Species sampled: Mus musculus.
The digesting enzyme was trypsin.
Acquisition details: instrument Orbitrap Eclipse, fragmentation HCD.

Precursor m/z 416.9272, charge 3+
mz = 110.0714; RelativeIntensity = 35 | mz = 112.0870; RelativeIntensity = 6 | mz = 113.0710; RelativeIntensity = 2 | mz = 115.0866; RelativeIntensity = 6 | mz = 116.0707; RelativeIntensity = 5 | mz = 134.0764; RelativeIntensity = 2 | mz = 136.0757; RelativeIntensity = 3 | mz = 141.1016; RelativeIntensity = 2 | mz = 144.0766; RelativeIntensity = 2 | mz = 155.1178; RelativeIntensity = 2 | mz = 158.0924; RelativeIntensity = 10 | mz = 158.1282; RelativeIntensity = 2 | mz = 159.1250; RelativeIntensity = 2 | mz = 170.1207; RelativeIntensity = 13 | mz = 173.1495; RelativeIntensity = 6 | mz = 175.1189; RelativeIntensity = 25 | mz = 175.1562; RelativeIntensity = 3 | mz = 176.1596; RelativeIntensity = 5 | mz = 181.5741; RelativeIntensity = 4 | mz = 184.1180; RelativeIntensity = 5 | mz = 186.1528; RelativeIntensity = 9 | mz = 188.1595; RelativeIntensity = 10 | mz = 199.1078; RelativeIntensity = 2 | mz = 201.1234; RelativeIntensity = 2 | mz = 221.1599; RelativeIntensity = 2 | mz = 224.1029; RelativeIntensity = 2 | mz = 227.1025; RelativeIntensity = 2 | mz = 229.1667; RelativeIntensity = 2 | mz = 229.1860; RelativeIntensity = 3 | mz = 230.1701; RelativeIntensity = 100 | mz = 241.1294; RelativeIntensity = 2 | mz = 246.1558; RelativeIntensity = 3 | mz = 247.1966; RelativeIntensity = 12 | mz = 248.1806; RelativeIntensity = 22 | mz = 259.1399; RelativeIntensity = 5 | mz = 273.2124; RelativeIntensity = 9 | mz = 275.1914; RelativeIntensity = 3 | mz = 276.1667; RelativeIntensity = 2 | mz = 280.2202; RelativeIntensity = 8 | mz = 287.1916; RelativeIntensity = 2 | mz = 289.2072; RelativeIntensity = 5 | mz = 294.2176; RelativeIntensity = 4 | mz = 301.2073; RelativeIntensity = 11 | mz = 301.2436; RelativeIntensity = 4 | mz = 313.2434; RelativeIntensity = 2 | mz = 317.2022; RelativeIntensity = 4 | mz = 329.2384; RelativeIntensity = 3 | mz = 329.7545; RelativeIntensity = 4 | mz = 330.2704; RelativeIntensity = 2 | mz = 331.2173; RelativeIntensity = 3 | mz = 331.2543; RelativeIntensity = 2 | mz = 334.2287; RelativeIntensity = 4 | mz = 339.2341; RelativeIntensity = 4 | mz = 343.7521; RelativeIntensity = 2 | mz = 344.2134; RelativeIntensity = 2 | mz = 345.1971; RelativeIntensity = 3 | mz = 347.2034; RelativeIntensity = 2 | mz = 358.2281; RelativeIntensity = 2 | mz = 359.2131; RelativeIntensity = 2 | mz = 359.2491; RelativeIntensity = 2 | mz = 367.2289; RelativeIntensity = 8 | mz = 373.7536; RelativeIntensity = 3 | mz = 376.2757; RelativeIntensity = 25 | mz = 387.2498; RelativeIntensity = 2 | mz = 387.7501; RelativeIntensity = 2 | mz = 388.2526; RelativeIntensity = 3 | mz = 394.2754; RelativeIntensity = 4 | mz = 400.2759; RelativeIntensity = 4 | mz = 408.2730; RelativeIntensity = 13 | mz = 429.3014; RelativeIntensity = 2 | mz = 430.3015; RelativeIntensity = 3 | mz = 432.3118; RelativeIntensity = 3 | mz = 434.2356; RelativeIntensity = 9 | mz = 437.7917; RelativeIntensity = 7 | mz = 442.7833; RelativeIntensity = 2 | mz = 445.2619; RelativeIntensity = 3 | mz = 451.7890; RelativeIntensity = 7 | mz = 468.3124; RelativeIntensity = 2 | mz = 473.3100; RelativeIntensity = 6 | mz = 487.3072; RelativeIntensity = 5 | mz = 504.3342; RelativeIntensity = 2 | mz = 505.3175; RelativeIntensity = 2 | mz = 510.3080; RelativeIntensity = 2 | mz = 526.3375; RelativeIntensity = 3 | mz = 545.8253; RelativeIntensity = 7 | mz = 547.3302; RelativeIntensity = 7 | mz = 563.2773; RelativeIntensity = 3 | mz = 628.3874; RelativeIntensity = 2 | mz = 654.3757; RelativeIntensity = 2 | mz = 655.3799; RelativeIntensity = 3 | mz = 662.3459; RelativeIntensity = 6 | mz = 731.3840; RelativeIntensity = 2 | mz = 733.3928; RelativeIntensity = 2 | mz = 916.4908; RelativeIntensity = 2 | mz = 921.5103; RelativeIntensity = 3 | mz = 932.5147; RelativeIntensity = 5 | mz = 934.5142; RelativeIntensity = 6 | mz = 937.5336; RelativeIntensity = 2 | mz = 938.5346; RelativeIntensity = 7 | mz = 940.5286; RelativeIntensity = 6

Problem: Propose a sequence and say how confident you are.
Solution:
- (tmt)-K(tmt)VESATR (99%)

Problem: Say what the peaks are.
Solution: tag ion (230.1701) | y1 (175.1189) | b3++ (408.2730) | y1-NH3 (158.0924) | y4 (434.2356) | b4++ (451.7890) | y6 (662.3459) | immonium R-NH3 (112.0870) | y2-NH3 (259.1399) | b5++ (487.3072) | b1++ (294.2176) | y5 (563.2773) | b2++ (343.7521) | y3 (347.2034) | y2 (276.1667) | b4-H2O++ (442.7833)

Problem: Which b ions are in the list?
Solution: b1, b2, b3, b4 and b5.

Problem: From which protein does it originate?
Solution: Rho guanine nucleotide exchange factor TIAM1 (Tiam1, Q60610), residues 453 to 459.

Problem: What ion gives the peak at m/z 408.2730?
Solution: mz=408.2730; ion=b3++; description=the first 3 residues (KVE), charge 2+

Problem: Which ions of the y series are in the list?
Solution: y1, y2, y3, y4, y5 and y6.